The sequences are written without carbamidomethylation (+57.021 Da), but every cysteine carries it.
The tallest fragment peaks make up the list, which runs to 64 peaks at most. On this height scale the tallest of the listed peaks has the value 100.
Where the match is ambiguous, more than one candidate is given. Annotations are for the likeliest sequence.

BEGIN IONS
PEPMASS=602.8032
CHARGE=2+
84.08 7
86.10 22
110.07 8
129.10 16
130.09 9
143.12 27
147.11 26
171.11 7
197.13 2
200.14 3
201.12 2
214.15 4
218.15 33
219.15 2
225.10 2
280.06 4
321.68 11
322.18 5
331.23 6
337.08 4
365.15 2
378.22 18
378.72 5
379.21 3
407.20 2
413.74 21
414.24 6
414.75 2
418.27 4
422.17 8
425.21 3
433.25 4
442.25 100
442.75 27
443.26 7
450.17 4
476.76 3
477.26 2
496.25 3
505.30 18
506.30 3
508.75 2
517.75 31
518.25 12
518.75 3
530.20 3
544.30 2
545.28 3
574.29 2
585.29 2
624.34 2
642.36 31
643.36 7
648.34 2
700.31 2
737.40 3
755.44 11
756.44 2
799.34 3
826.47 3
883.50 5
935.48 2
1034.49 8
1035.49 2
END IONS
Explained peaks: 147.11: y1, 218.15: y2, 322.18: y6++, 129.10: y1-H2O, 200.14: y2-H2O, 418.27: y4-NH3, 544.30: b4-H2O, 545.28: b4-NH3, 378.22: y3 or a3, 110.07: imm(H)
Candidate sequences:
#1 KYNRHAGCAK, probability 95%
Modifications: only the fixed ones; Calculated mass: 1203.5931 Da; Bonds covered: 3 of 9; Neutral mass: 1203.592 Da; Order not shown by the fragments: K1-R4, H5-C8

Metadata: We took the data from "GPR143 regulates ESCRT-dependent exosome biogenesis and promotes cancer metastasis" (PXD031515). Derived from Homo sapiens. MS/MS acquired on Q Exactive. Expect fragment mass errors of up to 0.5 m/z.